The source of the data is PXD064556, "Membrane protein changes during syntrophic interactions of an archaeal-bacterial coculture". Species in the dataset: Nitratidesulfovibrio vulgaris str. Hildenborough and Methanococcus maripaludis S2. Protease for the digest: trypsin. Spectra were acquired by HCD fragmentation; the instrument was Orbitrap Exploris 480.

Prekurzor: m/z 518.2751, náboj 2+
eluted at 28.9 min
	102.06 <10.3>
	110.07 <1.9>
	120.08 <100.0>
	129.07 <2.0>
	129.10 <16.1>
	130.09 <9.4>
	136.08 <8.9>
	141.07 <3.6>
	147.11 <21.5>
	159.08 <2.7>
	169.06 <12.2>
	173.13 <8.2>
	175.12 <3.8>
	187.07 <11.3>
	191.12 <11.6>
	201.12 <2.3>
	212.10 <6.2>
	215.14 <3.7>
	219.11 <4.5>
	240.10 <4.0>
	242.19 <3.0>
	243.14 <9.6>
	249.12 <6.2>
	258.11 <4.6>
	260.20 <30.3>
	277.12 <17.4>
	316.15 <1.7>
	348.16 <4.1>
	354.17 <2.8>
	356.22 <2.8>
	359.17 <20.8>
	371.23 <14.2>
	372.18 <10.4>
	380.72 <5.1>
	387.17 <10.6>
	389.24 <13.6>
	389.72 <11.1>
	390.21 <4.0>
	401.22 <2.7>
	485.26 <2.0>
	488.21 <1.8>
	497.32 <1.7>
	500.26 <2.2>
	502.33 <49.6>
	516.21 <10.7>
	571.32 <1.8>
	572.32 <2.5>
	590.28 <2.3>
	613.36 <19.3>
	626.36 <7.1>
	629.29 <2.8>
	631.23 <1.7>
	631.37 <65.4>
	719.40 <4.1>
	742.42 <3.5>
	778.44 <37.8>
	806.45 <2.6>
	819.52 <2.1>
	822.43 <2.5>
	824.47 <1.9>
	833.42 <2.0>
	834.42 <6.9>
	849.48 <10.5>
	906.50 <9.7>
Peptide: EGAFELEIK - 99%
PTMs: none; Formula: C47H74N10O16; Theoretical neutral mass: 1034.5284 Da; Mass error: +7.0 ppm; Explained intensity: 83%; Protein match: Peptidase, M23/M37 family (DVU_1851, Q72AY9); Taxon: Nitratidesulfovibrio vulgaris
Assignments:
	102.06 <10.3> [a1]
	110.07 <1.9> [none]
	120.08 <100.0> [F immonium]
	129.07 <2.0> [int(GA)]
	129.10 <16.1> [y1-H2O]
	130.09 <9.4> [y1-NH3]
	136.08 <8.9> [none]
	141.07 <3.6> [none]
	147.11 <21.5> [y1]
	159.08 <2.7> [a2]
	169.06 <12.2> [b2-H2O]
	173.13 <8.2> [none]
	175.12 <3.8> [none]
	187.07 <11.3> [b2]
	191.12 <11.6> [int(AF-CO)]
	201.12 <2.3> [none]
	212.10 <6.2> [none]
	215.14 <3.7> [int(EL-CO)]
	219.11 <4.5> [int(AF)]
	240.10 <4.0> [b3-H2O]
	242.19 <3.0> [y2-H2O]
	243.14 <9.6> [int(EL)]
	249.12 <6.2> [int(FE-CO)]
	258.11 <4.6> [b3]
	260.20 <30.3> [y2]
	277.12 <17.4> [int(FE)]
	316.15 <1.7> [none]
	348.16 <4.1> [int(AFE)]
	354.17 <2.8> [none]
	356.22 <2.8> [int(LEI)]
	359.17 <20.8> [none]
	371.23 <14.2> [y3-H2O]
	372.18 <10.4> [int(ELE)]
	380.72 <5.1> [y6-H2O++]
	387.17 <10.6> [b4-H2O]
	389.24 <13.6> [y3]
	389.72 <11.1> [y6++]
	390.21 <4.0> [none]
	401.22 <2.7> [none]
	485.26 <2.0> [int(ELEI)]
	488.21 <1.8> [none]
	497.32 <1.7> [none]
	500.26 <2.2> [none]
	502.33 <49.6> [y4]
	516.21 <10.7> [b5-H2O]
	571.32 <1.8> [none]
	572.32 <2.5> [none]
	590.28 <2.3> [none]
	613.36 <19.3> [y5-H2O]
	626.36 <7.1> [none]
	629.29 <2.8> [b6-H2O]
	631.23 <1.7> [none]
	631.37 <65.4> [y5]
	719.40 <4.1> [none]
	742.42 <3.5> [none]
	778.44 <37.8> [y6]
	806.45 <2.6> [none]
	819.52 <2.1> [none]
	822.43 <2.5> [none]
	824.47 <1.9> [none]
	833.42 <2.0> [none]
	834.42 <6.9> [none]
	849.48 <10.5> [y7]
	906.50 <9.7> [y8]